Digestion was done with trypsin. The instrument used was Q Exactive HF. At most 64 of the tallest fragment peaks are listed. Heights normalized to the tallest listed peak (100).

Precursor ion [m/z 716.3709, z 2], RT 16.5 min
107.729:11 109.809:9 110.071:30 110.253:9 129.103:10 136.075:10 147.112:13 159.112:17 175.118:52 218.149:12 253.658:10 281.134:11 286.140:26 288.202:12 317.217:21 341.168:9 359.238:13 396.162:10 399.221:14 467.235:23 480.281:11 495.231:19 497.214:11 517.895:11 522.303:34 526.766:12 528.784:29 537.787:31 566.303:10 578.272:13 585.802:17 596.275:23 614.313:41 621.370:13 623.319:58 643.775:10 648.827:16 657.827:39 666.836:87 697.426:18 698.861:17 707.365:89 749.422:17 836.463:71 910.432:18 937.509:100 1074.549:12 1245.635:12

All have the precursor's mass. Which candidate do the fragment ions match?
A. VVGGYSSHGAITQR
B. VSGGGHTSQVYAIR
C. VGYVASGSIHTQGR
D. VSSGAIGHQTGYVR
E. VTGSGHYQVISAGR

VSGGGHTSQVYAIR (B). Matches (b and y ions) = 2 for A, 16 for B, 2 for C, 4 for D and 2 for E.

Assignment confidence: secure, 99%
Ions assigned:
937.509 → y8
707.365 → prec-H2O++
666.836 → y13++
836.463 → y7
623.319 → y12++
175.118 → y1
614.313 → y12-H2O++
657.827 → y13-H2O++
522.303 → y4
537.787 → y9++
110.071 → imm H
528.784 → y9-H2O++
467.235 → a6
596.275 → b7
495.231 → b6
910.432 → b10
749.422 → y6
585.802 → y11-H2O++
159.112 → a2
578.272 → b7-H2O
359.238 → y3
621.370 → y5
1245.635 → y12
288.202 → y2
136.075 → imm Y
566.303 → y10++